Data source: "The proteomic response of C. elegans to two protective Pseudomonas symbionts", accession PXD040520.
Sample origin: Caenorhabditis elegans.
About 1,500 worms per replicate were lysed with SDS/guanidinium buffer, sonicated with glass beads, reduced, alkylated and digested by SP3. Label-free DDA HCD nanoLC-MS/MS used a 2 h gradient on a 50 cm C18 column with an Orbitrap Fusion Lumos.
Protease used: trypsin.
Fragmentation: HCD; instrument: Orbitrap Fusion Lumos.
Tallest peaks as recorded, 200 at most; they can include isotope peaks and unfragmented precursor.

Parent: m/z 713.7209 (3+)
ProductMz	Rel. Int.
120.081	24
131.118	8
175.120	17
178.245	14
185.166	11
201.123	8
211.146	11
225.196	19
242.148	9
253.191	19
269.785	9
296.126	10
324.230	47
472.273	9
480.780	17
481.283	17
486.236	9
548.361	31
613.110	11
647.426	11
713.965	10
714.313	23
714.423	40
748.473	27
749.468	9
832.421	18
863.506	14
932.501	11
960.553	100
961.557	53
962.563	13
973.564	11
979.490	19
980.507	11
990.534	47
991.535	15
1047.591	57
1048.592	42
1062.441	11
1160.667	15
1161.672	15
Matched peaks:
175.120: y1
548.361: y4
647.426: y5
748.473: y6
863.506: y7
960.553: y8
480.780: y8^2
1047.591: y9
1160.667: y10
242.148: b2
832.421: b7
979.490: b8
472.273: y8-17^2
201.123: LS internal
120.081: immonium F
481.283: y8^2+i
961.557: y8+i
962.563: y8+2i
1048.592: y9+i
1161.672: y10+i
Likeliest peptide: LQQFVSEFLSPDTVFILR
Match confidence: near certain
Chemical formula: C101H155N23O28 | Calculated monoisotopic mass: 2138.1412 Da | Intensity explained: 59% | Bonds covered: 10 of 17 | Protein: Innexin-12 (inx-12, O01634) | Position in protein: 338-355 | Protein's organism: Caenorhabditis elegans | Residues whose order the peaks leave open: L1-Q2, Q3-E7, F15-L17